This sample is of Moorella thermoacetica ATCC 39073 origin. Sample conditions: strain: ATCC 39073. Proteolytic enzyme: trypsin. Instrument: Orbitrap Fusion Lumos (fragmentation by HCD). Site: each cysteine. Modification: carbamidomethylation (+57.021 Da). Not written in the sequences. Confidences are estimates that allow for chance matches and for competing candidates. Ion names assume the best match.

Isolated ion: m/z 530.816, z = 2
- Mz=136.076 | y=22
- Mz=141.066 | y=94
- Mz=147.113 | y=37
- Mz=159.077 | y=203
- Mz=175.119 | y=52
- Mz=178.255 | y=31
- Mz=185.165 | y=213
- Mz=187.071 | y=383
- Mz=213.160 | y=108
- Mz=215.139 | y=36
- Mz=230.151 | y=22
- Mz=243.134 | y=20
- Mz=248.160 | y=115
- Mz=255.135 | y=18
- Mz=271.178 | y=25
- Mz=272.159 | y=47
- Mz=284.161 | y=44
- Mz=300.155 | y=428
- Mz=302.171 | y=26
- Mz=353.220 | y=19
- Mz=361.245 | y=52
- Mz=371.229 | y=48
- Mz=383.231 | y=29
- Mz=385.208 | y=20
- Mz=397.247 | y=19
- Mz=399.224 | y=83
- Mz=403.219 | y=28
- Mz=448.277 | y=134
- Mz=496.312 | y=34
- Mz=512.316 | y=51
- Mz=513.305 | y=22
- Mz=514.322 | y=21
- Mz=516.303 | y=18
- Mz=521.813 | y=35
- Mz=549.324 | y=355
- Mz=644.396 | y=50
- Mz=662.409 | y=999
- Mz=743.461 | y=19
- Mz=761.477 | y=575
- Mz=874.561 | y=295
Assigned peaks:
mz,ion
147.113,y(1) +K
248.160,y(2) +T
361.245,y(3) +L
448.277,y(4) +S
549.324,y(5) +T
662.409,y(6) +I
761.477,y(7) +V
874.561,y(8) +L
187.071,b(2) +GE
300.155,b(3) +L
399.224,b(4) +V
230.151,y(2)-18
644.396,y(6)-18
743.461,y(7)-18
159.077,a(2)
272.159,a(3)
371.229,a(4)
521.813,parent-18^2
185.165,int(LV-28)
213.160,int(LV)
215.139,int(IT)
243.134,int(EL)
284.161,int(ITS-18)
302.171,int(ITS)
403.219,int(TSLT)
Best hit: GELVITSLTK
Confidence in the match: very high
Chemical formula: C47H85N11O16 | Calculated monoisotopic mass: 1059.6176 Da | Species: Moorella thermoacetica | Observed mass: 1059.617 Da | Order not shown by the fragments: G1-E2